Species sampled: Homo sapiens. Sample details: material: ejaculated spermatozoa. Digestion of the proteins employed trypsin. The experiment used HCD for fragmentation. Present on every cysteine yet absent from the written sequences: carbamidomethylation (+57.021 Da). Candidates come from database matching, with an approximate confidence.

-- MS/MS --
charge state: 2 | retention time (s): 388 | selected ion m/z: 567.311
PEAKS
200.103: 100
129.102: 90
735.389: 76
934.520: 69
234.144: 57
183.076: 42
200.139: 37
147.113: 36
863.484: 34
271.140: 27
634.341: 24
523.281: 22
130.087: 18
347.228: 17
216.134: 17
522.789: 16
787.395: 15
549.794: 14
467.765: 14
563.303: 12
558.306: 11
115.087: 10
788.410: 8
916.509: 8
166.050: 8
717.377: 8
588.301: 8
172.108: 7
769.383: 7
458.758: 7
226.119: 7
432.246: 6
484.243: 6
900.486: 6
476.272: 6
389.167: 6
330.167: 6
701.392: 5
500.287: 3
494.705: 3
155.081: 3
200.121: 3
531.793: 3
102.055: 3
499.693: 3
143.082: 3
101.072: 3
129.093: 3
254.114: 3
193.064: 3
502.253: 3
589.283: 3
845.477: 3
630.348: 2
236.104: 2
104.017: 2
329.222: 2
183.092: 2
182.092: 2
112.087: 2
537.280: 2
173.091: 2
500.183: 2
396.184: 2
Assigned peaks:
- y1 +K, 147.113
- y2 +S, 234.144
- y3 +L, 347.228
- y4 +E, 476.272
- y5 +S, 563.303
- y6 +A, 634.341
- y7 +T, 735.389
- y8 +K, 863.484
- y8^2, 432.246
- y9 +A, 934.520
- y9^2, 467.765
- y10^2 +Q, 531.793
- b2 +AQ, 200.103
- b3 +A, 271.140
- b5 +KT, 500.287
- b8 +ASE, 787.395
- b9 +L, 900.486
- y1-18, 129.102
- y1-17, 130.087
- y2-18, 216.134
- y3-18, 329.222
- y7-18, 717.377
- y8-18, 845.477
- y9-18, 916.509
- y9-18^2, 458.758
- y10-18^2, 522.789
- y10-17^2, 523.281
- b2-18, 182.092
- b2-17, 183.076
- b3-17, 254.114
- b8-18, 769.383
- a2, 172.108
- parent-18^2, 558.306
- internal TA-18, 155.081
- internal TA, 173.091
- internal AK, 200.139
- internal SEL, 330.167
- internal TASE, 389.167
- immonium Q, 101.072
- immonium E, 102.055
Proposed peptides:
1. AQAKTASELSK: almost certain, 99%
Mods: none; Formula: C47H84N14O18; Calculated monoisotopic mass: 1132.6088 Da; Backbone bonds with an ion: 10 of 10; From protein: Outer dense fiber protein 2 (ODF2, Q5BJF6); Organism: Homo sapiens; Residues whose order the peaks leave open: none